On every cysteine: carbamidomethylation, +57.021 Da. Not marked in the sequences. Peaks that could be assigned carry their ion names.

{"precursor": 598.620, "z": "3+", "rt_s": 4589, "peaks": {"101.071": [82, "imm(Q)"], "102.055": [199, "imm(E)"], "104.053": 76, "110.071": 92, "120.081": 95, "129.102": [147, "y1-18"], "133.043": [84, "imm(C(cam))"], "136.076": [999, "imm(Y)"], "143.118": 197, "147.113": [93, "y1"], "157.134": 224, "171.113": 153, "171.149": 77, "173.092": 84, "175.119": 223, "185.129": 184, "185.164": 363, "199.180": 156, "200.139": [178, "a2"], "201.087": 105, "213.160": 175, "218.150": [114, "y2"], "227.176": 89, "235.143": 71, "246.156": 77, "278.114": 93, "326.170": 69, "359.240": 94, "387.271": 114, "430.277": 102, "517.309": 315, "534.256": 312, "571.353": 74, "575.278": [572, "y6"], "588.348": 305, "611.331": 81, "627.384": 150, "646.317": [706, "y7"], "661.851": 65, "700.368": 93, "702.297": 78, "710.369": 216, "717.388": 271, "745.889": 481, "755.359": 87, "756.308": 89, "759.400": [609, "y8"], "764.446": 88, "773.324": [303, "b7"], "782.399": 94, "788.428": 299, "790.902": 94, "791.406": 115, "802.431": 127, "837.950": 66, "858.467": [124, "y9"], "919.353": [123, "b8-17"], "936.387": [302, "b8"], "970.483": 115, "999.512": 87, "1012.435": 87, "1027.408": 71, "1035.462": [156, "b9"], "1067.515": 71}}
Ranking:
- NLCEQGAYVLAGNADAK | 99%
Mods: only the fixed ones
Chemical formula: C75H120N22O27S
Precursor neutral mass: 1792.838 Da
Apparently also in the isolation window: AVTALSGRPHAETQALAEASALAR (4+), giving 171.113 (b2), 175.119 (y1), 246.156 (y2), 359.240 (y3), 430.277 (y4), 517.309 (y5), 588.348 (y6), 717.388 (y7), 788.428 (y8)

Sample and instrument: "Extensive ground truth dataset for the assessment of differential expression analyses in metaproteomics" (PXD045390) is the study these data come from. Cleavage enzyme: trypsin. Acquisition details: instrument Orbitrap Exploris 480, fragmentation HCD.